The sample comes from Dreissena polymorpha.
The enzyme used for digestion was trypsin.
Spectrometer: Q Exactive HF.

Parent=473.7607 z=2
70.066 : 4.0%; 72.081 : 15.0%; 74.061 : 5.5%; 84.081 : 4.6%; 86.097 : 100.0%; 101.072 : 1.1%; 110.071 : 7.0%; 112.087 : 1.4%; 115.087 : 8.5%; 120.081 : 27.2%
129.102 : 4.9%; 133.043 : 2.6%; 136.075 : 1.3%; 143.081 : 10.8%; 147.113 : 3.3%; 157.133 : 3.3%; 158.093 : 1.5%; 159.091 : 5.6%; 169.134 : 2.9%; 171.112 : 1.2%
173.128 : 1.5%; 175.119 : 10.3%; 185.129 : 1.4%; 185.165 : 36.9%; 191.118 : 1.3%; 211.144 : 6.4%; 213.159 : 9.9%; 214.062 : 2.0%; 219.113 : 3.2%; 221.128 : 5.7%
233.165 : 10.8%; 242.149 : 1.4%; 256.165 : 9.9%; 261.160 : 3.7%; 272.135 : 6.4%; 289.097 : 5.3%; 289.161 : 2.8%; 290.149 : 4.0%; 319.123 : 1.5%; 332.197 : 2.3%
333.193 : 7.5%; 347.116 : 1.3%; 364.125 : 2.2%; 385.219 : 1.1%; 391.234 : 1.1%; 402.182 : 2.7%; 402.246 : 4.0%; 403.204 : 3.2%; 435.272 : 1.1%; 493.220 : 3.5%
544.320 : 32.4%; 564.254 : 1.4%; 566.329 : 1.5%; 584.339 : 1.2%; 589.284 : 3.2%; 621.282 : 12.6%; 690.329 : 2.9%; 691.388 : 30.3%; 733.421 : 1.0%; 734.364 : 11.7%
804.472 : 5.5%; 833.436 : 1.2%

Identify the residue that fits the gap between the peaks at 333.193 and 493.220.
The spacing comes out at 160.027. That corresponds to cysteine (C) with carbamidomethylation, residue mass 160.031.

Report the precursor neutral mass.
Using (m/z − 1.00728) × 2, the mass is 945.507 Da.

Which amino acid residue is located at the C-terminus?
Lysine, i.e. K.

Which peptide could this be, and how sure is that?
LVIGAC(+57.02)WK
ID confidence: 99%
Competing matches: -

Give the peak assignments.
147.113: y1 | 333.193: y2 | 493.220: y3 | 564.254: y4 | 621.282: y5 | 734.364: y6 | 833.436: y7 | 213.159: b2 | 129.102: y1-18 | 185.165: a2 | 171.112: int IG | 242.149: int IGA | 289.097: int GAC(+57.02) | 319.123: int C(+57.02)W-28 | 347.116: int C(+57.02)W | 402.182: int IGAC(+57.02) | 72.081: immonium V | 84.081: immonium K-17 | 86.097: immonium L/I | 133.043: immonium C(cam) | 159.091: immonium W

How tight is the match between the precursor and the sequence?
Expected m/z 473.7626; deviation -4.0 ppm.

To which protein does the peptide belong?
Cadherin domain-containing protein (DPMN_047793, A0A9D4D9H9), residues 513 to 520.